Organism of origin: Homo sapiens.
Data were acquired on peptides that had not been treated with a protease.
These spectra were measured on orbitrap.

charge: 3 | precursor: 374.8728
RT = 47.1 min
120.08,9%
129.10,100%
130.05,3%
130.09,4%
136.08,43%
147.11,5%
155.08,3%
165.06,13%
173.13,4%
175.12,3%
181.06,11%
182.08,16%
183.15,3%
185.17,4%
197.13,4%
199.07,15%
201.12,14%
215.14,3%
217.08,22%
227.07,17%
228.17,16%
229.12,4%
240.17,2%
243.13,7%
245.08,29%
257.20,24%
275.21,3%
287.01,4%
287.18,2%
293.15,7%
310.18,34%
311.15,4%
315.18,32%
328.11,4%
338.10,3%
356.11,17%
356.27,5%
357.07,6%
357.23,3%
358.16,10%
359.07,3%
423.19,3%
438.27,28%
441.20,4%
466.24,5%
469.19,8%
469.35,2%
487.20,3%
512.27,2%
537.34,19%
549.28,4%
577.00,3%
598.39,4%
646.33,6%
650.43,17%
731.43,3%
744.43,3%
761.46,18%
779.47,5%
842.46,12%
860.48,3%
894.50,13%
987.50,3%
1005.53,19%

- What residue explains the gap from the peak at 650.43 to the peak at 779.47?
  Gap 129.04: glutamate (E), residue mass 129.04.

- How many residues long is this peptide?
  The peptide has 9 residues.

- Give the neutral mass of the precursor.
  It comes to 1121.597 Da, via (m/z − 1.00728) × 3.

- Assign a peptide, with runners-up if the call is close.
  VEDELVKKY (prob. 0.99)

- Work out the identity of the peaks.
  182.08 [y1], 310.18 [y2], 438.27 [y3], 537.34 [y4], 650.43 [y5], 779.47 [y6], 894.50 [y7], 512.27 [y8 2+], 229.12 [b2], 293.15 [y2-NH3], 761.46 [y6-H2O], 1005.53 [y8-H2O], 201.12 [a2], 356.27 [internal VKK], 358.16 [internal DEL], 469.35 [internal LVKK], 487.20 [internal EDEL], 136.08 [Y immonium]